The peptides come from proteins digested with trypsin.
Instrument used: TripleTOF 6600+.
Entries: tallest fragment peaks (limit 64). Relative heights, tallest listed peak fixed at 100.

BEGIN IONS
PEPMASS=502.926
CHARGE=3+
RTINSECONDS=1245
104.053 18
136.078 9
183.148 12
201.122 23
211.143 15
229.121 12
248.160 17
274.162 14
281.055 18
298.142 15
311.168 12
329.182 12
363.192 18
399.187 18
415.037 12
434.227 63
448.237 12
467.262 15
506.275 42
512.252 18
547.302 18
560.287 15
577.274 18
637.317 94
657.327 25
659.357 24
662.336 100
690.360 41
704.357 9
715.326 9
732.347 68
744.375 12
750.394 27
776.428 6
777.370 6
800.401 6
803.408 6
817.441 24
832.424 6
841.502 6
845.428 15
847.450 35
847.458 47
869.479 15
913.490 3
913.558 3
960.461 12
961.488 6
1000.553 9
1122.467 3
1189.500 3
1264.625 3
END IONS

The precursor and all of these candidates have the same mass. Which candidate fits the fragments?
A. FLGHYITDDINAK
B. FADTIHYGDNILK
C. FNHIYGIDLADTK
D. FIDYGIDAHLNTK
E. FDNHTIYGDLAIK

C, peptide FNHIYGIDLADTK. Tally of matched b and y ions: 1 for A, 0 for B, 10 for C, 1 for D and 0 for E.

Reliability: high
Peak labels:
m/z 248.16: y2
m/z 363.19: y3
m/z 434.23: y4
m/z 547.30: y5
m/z 274.16: y5++
m/z 662.34: y6
m/z 512.25: b4
m/z 732.35: b6
m/z 845.43: b7
m/z 960.46: b8
m/z 657.33: b5-H2O
m/z 715.33: b6-NH3
m/z 704.36: a6
m/z 817.44: a7
m/z 136.08: imm. Y